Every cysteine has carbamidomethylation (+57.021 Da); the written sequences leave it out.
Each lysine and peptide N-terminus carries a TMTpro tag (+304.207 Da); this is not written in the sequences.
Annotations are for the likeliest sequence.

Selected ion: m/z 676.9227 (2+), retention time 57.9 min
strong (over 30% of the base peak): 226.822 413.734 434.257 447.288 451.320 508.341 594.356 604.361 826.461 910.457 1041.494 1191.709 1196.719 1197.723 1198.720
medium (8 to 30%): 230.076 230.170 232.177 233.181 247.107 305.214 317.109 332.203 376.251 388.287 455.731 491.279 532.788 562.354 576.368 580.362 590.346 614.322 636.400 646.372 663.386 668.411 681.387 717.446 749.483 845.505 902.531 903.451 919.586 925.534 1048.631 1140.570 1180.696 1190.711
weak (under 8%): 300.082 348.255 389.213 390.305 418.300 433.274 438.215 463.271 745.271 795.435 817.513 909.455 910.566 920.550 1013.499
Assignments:
- y1 +K, 451.320
- y2 +G, 508.341
- y3 +Q, 636.400
- y4 +L, 749.483
- y6 +GL, 919.586
- b1 +E, 434.257
- b2 +G, 491.279
- b3 +L, 604.361
- b4 +L, 717.446
- b5 +Q, 845.505
- b6 +G, 902.531
- a3, 576.368
- a5, 817.513
- precursor-17(2+), 668.411
- cleaved tag, 305.214
Putative IDs: {"EGLLQGK": "98%"}
Mods: only the fixed ones
Formula: C48[13C]14H107N11[15N]4O17
Calculated mass: 1351.8320 Da
Share of listed intensity explained: 26%
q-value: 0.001
Protein's organism: Bdellovibrio bacteriovorus
Neutral mass: 1351.831 Da
Residues the ladder does not order: none

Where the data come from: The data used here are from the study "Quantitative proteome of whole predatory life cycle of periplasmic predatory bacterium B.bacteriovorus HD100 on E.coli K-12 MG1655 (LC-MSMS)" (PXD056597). The sample is from Bdellovibrio bacteriovorus HD100. Cleaved with trypsin. The mass spectrometer was Orbitrap Fusion Lumos.